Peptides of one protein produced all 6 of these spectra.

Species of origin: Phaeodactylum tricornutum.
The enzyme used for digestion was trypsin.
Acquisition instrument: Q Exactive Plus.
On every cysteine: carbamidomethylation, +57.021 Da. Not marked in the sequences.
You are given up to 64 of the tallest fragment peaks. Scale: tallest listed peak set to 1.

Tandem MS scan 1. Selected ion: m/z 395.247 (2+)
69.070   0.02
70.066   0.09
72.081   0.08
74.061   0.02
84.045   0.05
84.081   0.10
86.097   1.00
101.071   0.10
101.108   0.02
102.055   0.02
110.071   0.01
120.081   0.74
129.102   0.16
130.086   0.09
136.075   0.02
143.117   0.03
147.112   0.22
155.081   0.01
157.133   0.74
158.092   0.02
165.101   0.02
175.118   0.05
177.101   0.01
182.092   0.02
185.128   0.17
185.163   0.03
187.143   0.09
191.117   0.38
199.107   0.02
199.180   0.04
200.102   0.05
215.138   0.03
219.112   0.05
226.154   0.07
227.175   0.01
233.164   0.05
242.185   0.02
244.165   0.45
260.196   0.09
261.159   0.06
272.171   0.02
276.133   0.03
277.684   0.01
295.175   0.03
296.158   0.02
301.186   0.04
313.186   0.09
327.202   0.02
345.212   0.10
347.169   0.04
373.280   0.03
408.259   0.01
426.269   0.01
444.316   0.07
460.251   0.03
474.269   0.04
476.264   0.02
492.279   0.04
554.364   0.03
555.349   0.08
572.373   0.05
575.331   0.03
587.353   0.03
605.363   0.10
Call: AILFTPK [0.99]
Identified fragments: 147.112 -> y1, 244.165 -> y2, 345.212 -> y3, 492.279 -> y4, 605.363 -> y5, 185.128 -> b2, 129.102 -> y1-H2O, 130.086 -> y1-NH3, 226.154 -> y2-H2O, 327.202 -> y3-H2O, 474.269 -> y4-H2O, 587.353 -> y5-H2O, 157.133 -> a2, 199.107 -> internal TP, 199.180 -> internal IL-CO, 227.175 -> internal IL, 233.164 -> internal LF-CO, 261.159 -> internal LF, 70.066 -> imm P, 74.061 -> imm T, 84.081 -> imm K-NH3, 86.097 -> imm L/I, 101.108 -> imm K, 120.081 -> imm F

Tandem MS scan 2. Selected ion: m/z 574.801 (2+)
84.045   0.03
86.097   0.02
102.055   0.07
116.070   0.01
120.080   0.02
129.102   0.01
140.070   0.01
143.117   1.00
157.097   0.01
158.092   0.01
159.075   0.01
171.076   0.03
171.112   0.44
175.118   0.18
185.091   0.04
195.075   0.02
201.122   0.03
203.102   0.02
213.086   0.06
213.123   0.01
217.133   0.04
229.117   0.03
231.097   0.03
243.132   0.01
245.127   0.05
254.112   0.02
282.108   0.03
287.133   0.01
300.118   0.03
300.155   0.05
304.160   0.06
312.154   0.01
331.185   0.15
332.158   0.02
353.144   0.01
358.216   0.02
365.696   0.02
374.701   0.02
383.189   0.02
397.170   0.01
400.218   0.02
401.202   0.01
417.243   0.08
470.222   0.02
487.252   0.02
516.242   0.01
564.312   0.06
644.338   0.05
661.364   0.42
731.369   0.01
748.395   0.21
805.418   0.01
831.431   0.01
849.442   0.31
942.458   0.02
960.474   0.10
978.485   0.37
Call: AVETSPFLER [0.99]
Identified fragments: 175.118 -> y1, 304.160 -> y2, 417.243 -> y3, 564.312 -> y4, 661.364 -> y5, 331.185 -> y5++, 748.395 -> y6, 374.701 -> y6++, 849.442 -> y7, 978.485 -> y8, 171.112 -> b2, 300.155 -> b3, 401.202 -> b4, 158.092 -> y1-NH3, 287.133 -> y2-NH3, 400.218 -> y3-NH3, 644.338 -> y5-NH3, 731.369 -> y6-NH3, 365.696 -> y6-H2O++, 831.431 -> y7-H2O, 960.474 -> y8-H2O, 383.189 -> b4-H2O, 470.222 -> b5-H2O, 143.117 -> a2, 157.097 -> internal SP-CO, 185.091 -> internal SP, 201.122 -> internal VE-CO, 203.102 -> internal ET-CO, 213.086 -> internal ET-H2O, 217.133 -> internal PF-CO, 229.117 -> internal VE, 231.097 -> internal ET, 243.132 -> internal LE, 245.127 -> internal PF, 332.158 -> internal SPF, 487.252 -> internal PFLE, 84.045 -> imm E-H2O, 86.097 -> imm L/I, 102.055 -> imm E, 120.080 -> imm F

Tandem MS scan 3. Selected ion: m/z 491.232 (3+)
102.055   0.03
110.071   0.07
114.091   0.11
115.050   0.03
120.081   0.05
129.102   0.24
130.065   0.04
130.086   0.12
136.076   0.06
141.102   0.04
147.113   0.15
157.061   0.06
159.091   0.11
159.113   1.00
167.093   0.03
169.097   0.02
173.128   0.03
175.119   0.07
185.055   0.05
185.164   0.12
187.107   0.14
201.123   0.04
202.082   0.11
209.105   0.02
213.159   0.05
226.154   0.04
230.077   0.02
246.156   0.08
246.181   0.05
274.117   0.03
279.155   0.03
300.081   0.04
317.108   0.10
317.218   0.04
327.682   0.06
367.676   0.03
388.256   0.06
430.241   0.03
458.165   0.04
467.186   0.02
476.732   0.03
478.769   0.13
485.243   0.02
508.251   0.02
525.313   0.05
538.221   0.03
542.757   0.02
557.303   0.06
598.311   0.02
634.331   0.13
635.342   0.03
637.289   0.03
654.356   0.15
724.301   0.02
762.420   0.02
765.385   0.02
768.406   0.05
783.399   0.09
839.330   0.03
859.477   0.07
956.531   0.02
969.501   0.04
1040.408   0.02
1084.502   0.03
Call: SVSNDWEEHAAVK [0.99]
Identified fragments: 147.113 -> y1, 246.181 -> y2, 317.218 -> y3, 159.113 -> y3++, 388.256 -> y4, 525.313 -> y5, 654.356 -> y6, 327.682 -> y6++, 783.399 -> y7, 485.243 -> y8++, 1084.502 -> y9, 542.757 -> y9++, 187.107 -> b2, 129.102 -> y1-H2O, 130.086 -> y1-NH3, 765.385 -> y7-H2O, 476.732 -> y8-NH3++, 169.097 -> b2-H2O, 202.082 -> internal SN, 209.105 -> internal HA, 230.077 -> internal ND, 317.108 -> internal SND, 467.186 -> internal EEHA, 102.055 -> imm E, 110.071 -> imm H, 159.091 -> imm W
Probably co-isolated: KDESTSSSLAPPKPTNFR (4+), giving 175.119 -> y1, 634.331 -> y5, 762.420 -> y6, 859.477 -> y7, 956.531 -> y8

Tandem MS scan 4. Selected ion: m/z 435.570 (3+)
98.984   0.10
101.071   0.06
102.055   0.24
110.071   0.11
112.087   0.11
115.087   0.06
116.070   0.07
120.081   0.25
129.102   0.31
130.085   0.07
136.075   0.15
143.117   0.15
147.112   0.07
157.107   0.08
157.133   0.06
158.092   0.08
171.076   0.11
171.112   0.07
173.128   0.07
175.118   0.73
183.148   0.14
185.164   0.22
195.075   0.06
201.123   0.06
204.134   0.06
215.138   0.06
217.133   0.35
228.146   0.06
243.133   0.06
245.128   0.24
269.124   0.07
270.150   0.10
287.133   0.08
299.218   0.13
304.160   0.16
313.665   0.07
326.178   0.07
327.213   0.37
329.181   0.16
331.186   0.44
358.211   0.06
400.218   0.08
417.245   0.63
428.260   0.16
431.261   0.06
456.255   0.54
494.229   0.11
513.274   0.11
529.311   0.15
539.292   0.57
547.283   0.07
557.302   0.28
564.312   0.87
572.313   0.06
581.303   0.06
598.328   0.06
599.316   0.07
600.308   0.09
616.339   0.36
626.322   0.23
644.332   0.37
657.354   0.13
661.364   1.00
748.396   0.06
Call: RAVETSPFLER [0.99]
Identified fragments: 175.118 -> y1, 304.160 -> y2, 417.245 -> y3, 564.312 -> y4, 661.364 -> y5, 331.186 -> y5++, 748.396 -> y6, 228.146 -> b2, 327.213 -> b3, 456.255 -> b4, 557.302 -> b5, 644.332 -> b6, 157.107 -> y1-H2O, 158.092 -> y1-NH3, 287.133 -> y2-NH3, 400.218 -> y3-NH3, 547.283 -> y4-NH3, 270.150 -> b5-H2O++, 626.322 -> b6-H2O, 313.665 -> b6-H2O++, 299.218 -> a3, 428.260 -> a4, 529.311 -> a5, 616.339 -> a6, 143.117 -> internal AV-CO, 171.112 -> internal AV, 215.138 -> internal LE-CO, 217.133 -> internal PF-CO, 243.133 -> internal LE, 245.128 -> internal PF, 358.211 -> internal PFL, 102.055 -> imm E, 112.087 -> imm R-NH3, 120.081 -> imm F

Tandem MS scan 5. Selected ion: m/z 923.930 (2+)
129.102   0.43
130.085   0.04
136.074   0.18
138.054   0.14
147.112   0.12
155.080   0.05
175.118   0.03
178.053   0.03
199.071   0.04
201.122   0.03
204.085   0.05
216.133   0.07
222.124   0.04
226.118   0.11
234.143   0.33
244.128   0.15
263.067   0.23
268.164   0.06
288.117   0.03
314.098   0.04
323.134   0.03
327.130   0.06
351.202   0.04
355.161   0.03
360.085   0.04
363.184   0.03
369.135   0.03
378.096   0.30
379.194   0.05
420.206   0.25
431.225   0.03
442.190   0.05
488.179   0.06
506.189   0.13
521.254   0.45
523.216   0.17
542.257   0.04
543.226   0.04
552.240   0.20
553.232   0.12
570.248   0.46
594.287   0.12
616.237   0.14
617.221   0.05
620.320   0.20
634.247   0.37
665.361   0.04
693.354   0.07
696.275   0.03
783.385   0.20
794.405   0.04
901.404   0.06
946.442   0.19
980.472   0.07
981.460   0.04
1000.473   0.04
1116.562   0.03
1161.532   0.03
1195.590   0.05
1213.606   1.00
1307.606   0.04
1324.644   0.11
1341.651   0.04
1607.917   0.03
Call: M[Oxidation]DDKQPGIYYVTGESK [0.99]
Identified fragments: 147.112 -> y1, 234.143 -> y2, 363.184 -> y3, 420.206 -> y4, 521.254 -> y5, 620.320 -> y6, 783.385 -> y7, 946.442 -> y8, 1116.562 -> y10, 1213.606 -> y11, 1341.651 -> y12, 263.067 -> b2, 378.096 -> b3, 506.189 -> b4, 634.247 -> b5, 901.404 -> b8, 129.102 -> y1-H2O, 130.085 -> y1-NH3, 216.133 -> y2-H2O, 1195.590 -> y11-H2O, 1324.644 -> y12-NH3, 199.071 -> b2-CH4SO, 314.098 -> b3-CH4SO, 360.085 -> b3-H2O, 442.190 -> b4-CH4SO, 488.179 -> b4-H2O, 570.248 -> b5-CH4SO, 616.237 -> b5-H2O, 617.221 -> b5-NH3, 1000.473 -> b9-CH4SO, 155.080 -> internal PG, 201.122 -> internal VT, 226.118 -> internal QP, 244.128 -> internal DK, 268.164 -> internal PGI, 288.117 -> internal TGE, 327.130 -> internal YY, 431.225 -> internal PGIY, 594.287 -> internal PGIYY, 693.354 -> internal PGIYYV, 136.074 -> imm Y

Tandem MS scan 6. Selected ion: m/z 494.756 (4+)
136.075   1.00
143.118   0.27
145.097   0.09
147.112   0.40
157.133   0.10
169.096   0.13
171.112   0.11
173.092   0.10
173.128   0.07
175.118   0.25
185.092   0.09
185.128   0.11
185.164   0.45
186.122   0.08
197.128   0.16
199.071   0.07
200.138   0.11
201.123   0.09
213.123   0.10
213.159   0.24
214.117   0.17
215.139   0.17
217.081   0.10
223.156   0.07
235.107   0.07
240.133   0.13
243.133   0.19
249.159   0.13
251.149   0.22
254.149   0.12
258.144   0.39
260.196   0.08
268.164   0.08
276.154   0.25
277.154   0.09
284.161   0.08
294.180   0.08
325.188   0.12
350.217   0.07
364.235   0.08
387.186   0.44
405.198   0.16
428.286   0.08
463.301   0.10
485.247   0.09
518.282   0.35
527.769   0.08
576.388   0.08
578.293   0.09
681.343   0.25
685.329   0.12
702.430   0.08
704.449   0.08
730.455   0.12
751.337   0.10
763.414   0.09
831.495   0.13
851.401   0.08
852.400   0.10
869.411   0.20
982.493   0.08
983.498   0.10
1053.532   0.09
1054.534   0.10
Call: IVLHLKEDMSEYLEEK [0.99]
Identified fragments: 147.112 -> y1, 276.154 -> y2, 405.198 -> y3, 518.282 -> y4, 681.343 -> y5, 213.159 -> b2, 463.301 -> b4, 576.388 -> b5, 258.144 -> y2-H2O, 387.186 -> y3-H2O, 185.164 -> a2, 199.071 -> internal SE-H2O, 215.139 -> internal LE-CO, 217.081 -> internal SE, 223.156 -> internal LH-CO, 243.133 -> internal LE, 249.159 -> internal YL-CO, 251.149 -> internal LH, 277.154 -> internal YL, 350.217 -> internal VLH, 364.235 -> internal LHL, 136.075 -> imm Y

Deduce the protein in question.
Heat shock protein 90 (Q5DK78).

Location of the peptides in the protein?
IVLHLKEDMSEYLEEK (151-166), SVSNDWEEHAAVK (267-279), AILFTPK (291-297), MDDKQPGIYYVTGESK (438-453), RAVETSPFLER (454-464), AVETSPFLER (455-464).

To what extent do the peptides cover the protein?
11% of the sequence (63 out of 571 residues).